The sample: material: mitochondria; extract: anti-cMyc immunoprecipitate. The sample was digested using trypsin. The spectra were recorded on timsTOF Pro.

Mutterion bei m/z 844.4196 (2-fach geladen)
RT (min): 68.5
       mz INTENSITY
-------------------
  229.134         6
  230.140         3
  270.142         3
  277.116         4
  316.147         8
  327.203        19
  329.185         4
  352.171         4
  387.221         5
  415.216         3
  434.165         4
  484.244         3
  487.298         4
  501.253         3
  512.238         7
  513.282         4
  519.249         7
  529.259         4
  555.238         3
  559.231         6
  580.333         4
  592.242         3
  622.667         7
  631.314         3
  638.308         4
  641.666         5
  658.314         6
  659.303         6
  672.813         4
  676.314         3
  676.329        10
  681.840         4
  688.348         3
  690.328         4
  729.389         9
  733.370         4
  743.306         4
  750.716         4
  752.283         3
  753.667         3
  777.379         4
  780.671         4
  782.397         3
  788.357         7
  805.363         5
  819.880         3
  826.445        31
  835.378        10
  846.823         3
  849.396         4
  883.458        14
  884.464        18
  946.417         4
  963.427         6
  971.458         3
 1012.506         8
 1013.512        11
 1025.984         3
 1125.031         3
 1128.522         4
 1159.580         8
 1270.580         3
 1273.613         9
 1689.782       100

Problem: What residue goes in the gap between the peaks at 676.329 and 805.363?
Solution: Here the gap is 129.034, a match for glutamate (E) with its residue mass of 129.043.

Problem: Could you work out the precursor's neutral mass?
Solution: Evaluating 2 × (m/z − 1.00728) gives 1686.825 Da.

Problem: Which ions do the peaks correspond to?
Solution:
y4+ 519.249
y6+ +PL 729.389
y7+ +P 826.445
y8+ +G 883.458
y9+ +E 1012.506
y10+ +F 1159.580
y11+ +N 1273.613
b3+ +TVD 316.147
b4+ +V 415.216
b5+ +N 529.259
b6+ +F 676.329
b7+ +E 805.363
b5-NH3+ 512.238
b6-H2O+ 658.314
b6-NH3+ 659.303
b7-NH3+ 788.357
a4+ 387.221
a7+ 777.379

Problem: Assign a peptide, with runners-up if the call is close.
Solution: TVDVNFEGPPLSQER [very high]

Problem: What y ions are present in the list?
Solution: y4, y6, y7, y8, y9, y10 and y11.

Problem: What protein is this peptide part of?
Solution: Mitochondrial escape protein 2 (yme2, O94689), residues 164 to 178.

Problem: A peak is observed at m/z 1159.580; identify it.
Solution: m/z 1159.580 corresponds to y10+, i.e. the last 10 residues (FEGPPLSQER), charge 1+.